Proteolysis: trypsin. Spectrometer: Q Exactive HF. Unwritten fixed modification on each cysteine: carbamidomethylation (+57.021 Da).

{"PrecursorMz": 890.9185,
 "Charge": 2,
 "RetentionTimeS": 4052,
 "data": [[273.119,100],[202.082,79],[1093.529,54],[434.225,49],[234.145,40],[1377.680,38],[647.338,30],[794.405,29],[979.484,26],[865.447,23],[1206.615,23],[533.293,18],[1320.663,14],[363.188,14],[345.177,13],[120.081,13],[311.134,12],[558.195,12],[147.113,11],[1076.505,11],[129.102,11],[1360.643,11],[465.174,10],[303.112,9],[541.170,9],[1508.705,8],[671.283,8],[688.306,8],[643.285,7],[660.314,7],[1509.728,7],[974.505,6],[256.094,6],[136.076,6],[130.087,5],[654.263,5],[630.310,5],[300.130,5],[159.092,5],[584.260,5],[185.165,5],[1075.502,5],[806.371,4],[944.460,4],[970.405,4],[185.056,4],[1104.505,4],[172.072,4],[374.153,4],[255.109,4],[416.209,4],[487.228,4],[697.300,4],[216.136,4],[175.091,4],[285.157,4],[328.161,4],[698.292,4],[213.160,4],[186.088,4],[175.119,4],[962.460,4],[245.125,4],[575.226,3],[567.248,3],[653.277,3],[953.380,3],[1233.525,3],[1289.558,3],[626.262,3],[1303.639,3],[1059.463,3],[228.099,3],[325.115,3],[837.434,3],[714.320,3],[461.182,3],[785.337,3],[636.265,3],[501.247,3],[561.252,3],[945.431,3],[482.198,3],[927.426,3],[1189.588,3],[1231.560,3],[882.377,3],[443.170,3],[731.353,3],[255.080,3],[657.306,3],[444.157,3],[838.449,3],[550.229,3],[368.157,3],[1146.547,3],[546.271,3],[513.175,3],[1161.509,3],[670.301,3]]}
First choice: SNAMGNLNNAFNVAESK (99%)
PTMs: none; Chemical formula: C73H117N23O27S; Monoisotopic mass: 1779.8210 Da; Error: +0.8 ppm; Explained intensity: 78%; Bonds covered: 15 of 16; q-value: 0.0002; Residues whose order the peaks leave open: S1-N2
Fragment matches: y1 (147.113), y2 (234.145), y3 (363.188), y4 (434.225), y5 (533.293), y6 (647.338), y7 (794.405), y8 (865.447), y9 (979.484), y10 (1093.529), y11 (1206.615), y12 (1320.663), y13 (1377.680), y14 (1508.705), b2 (202.082), b3 (273.119), b5 (461.182), b6 (575.226), b7 (688.306), y1-H2O (129.102), y1-NH3 (130.087), y2-H2O (216.136), y3-H2O (345.177), y6-NH3 (630.310), y9-NH3 (962.460), y10-NH3 (1076.505), y11-NH3 (1189.588), y12-NH3 (1303.639), y13-NH3 (1360.643), b2-NH3 (185.056), b3-H2O (255.109), b3-NH3 (256.094), b5-H2O (443.170), b5-NH3 (444.157), b6-NH3 (558.195), b7-H2O (670.301), b7-NH3 (671.283), b10-NH3 (970.405), a3 (245.125), a7 (660.314), int. GN (172.072), int. NA (186.088), int. GNL (285.157), int. NNA (300.130), int. MGN (303.112), int. NAMG (374.153), imm F (120.081)